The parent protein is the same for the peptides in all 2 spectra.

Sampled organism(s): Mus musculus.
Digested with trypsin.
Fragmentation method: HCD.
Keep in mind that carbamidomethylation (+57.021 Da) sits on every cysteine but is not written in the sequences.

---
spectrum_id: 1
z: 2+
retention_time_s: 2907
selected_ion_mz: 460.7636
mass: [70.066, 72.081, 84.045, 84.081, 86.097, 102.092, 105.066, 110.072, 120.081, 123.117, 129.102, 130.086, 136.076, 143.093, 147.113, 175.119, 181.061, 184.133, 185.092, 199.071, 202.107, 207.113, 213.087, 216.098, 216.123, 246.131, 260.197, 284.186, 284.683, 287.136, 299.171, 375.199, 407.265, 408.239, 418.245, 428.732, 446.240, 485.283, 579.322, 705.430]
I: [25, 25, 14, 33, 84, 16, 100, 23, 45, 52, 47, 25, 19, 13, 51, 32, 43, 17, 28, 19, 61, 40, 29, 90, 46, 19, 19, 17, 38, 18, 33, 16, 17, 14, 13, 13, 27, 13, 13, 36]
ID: SQALNFIK - very strong, 99%
Assignments: 147.113 = y1, 260.197 = y2, 407.265 = y3, 705.430 = y6, 216.098 = b2, 287.136 = b3, 129.102 = y1-H2O, 130.086 = y1-NH3, 199.071 = b2-NH3, 299.171 = ALN internal, 446.240 = ALNF internal, 84.045 = Imm-Q-NH3, 84.081 = Imm-K-NH3, 86.097 = Imm-L/I, 120.081 = Imm-F

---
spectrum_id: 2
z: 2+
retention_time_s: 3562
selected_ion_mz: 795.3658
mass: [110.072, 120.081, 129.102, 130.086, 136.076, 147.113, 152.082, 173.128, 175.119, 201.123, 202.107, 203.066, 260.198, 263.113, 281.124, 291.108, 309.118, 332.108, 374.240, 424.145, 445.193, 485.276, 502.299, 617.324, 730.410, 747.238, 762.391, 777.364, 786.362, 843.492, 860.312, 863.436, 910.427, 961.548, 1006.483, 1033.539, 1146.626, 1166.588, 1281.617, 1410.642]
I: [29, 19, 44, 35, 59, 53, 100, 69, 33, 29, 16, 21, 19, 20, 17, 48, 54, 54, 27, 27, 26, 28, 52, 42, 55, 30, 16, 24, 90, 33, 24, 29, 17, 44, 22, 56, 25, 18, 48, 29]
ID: [+42.0106]-HEDCYILDQGGLK - strong, 85%
Assignments: 147.113 = y1, 260.198 = y2, 374.240 = y4, 502.299 = y5, 617.324 = y6, 730.410 = y7, 843.492 = y8, 1166.588 = y10, 1281.617 = y11, 1410.642 = y12, 309.118 = b2, 424.145 = b3, 747.238 = b5, 860.312 = b6, 129.102 = y1-H2O, 130.086 = y1-NH3, 485.276 = y5-NH3, 291.108 = b2-H2O, 152.082 = a1, 281.124 = a2, 786.362 = prec-H2O(2+), 110.072 = Imm-H, 136.076 = Imm-Y

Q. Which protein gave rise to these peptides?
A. Villin-1 (Vil1, Q62468).

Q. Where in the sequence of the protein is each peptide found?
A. HEDCYILDQGGLK (282-294), SQALNFIK (313-320).

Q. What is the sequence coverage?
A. The peptides cover 21 of the 827 residues, i.e. 3%.